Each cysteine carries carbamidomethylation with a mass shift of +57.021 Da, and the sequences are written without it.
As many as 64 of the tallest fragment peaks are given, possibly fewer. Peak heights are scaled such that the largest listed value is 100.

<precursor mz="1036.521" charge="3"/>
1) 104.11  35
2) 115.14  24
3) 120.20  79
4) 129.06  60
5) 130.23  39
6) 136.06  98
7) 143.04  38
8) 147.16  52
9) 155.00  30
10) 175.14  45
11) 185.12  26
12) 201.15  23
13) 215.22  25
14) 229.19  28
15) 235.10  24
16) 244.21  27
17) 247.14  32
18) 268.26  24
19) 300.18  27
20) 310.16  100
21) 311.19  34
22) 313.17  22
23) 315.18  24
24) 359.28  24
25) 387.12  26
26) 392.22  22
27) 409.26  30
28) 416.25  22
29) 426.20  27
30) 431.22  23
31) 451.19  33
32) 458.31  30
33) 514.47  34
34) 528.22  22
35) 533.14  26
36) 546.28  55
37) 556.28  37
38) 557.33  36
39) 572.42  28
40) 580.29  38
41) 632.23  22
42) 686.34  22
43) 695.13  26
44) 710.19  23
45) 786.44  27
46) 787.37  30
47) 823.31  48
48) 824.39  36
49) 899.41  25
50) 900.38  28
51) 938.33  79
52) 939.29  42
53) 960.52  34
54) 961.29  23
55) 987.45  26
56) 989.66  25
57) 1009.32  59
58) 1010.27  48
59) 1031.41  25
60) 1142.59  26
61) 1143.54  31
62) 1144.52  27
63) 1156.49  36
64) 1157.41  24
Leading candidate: AAMDSGVATRPIADFDAYIDKLTEFVYK (prob. 0.90)
Mods: none; Theoretical neutral mass: 3106.5321 Da; Cleavages seen: 12 of 27; Neutral mass: 3106.541 Da
Fragment annotation: 104.11 [imm(M)], 115.14 [a2], 120.20 [imm(F)], 129.06 [y1-H2O], 136.06 [imm(Y)], 143.04 [b2], 147.16 [y1], 310.16 [y2], 392.22 [y3-NH3], 409.26 [y3], 514.47 [y8++], 533.14 [b6], 556.28 [y4], 632.23 [b7], 786.44 [y6], 899.41 [y7], 960.52 [b10], 1142.59 [y9]

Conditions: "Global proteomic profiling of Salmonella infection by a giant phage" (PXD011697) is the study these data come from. Sample origin: Salmonella phage SPN3US. Conditions of this sample: material: cells; medium: M9CA medium with glucose. The proteins underwent trypsin digestion. Which instrument? Orbitrap Fusion Lumos. The fragment scans are low resolution (about ±0.5 m/z).